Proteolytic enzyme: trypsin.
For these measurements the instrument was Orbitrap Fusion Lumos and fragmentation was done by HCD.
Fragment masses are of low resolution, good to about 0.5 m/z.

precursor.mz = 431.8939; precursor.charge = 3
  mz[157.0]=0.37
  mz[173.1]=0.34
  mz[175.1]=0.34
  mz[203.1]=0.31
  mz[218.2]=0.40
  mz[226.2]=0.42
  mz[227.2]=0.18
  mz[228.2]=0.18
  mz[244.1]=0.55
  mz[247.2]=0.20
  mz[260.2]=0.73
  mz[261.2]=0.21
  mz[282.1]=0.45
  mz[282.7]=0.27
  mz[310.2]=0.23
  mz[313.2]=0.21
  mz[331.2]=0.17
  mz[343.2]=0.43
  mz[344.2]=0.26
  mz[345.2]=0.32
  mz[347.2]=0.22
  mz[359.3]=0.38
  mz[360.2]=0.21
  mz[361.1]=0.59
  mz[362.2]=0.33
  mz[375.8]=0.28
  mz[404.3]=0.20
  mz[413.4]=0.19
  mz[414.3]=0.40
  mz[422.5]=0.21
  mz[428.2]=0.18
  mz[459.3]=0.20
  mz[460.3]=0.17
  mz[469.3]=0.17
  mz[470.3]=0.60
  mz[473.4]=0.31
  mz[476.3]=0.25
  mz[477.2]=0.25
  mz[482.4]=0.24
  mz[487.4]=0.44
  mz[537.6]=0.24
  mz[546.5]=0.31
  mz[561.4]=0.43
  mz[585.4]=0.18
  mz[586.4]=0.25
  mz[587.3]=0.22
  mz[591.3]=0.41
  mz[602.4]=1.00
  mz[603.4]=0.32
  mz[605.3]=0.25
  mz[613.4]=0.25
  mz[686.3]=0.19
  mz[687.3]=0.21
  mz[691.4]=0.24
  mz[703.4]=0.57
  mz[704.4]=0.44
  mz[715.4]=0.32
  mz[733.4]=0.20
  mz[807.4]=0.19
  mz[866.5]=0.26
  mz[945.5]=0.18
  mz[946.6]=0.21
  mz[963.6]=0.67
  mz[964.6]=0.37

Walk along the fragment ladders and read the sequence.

With m/z 431.8939 and charge 3+, the precursor has a neutral mass of 1292.660 Da.

y ions: C-terminus first, starting mass water plus a proton (19.018):
y2 260.2: +241.2 = a gap consistent with K/Q + L/I
y3 359.3: +99.1 = V
y4 487.4: +128.1 = K/Q
y5 602.4: +115.0 = D
y6 703.4: +101.0 = T
y7 866.5: +163.1 = Y
y8 963.6: +97.1 = P
From the last y ion to the whole peptide (MH+): 330.1 = an open gap

We read the b series from the N-terminus, starting from a proton (1.007):
b2 203.1: +202.1 = a gap consistent with A + M, or D + S, or T + T
b3 331.2: +128.1 = K/Q
b4 428.2: +97.0 = P
b5 591.3: +163.1 = Y
b7 807.4: +216.1 = a gap consistent with D + T, or E + S

From these steps alone: <gap 202.1>(K/Q)PYTD(K/Q)V<gap 241.2>.

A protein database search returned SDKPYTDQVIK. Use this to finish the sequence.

- SD: calculated 202.059, observed 202.1
- IK: calculated 241.179, observed 241.2
Total: 1292.661 Da calculated, 1292.660 Da from the precursor.

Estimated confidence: 99%
Assignments:
* 175.1 = a2
* 203.1 = b2
* 260.2 = y2
* 313.2 = b3-H2O
* 331.2 = b3
* 359.3 = y3
* 404.3 = b7^2+
* 428.2 = b4
* 459.3 = b8-H2O^2+
* 469.3 = y4-H2O
* 482.4 = y8^2+
* 487.4 = y4
* 546.5 = y9^2+
* 585.4 = y5-NH3
* 591.3 = b5
* 602.4 = y5
* 603.4 = y5 isotope
* 703.4 = y6
* 807.4 = b7
* 866.5 = y7
* 945.5 = y8-H2O
* 963.6 = y8
* 964.6 = y8 isotope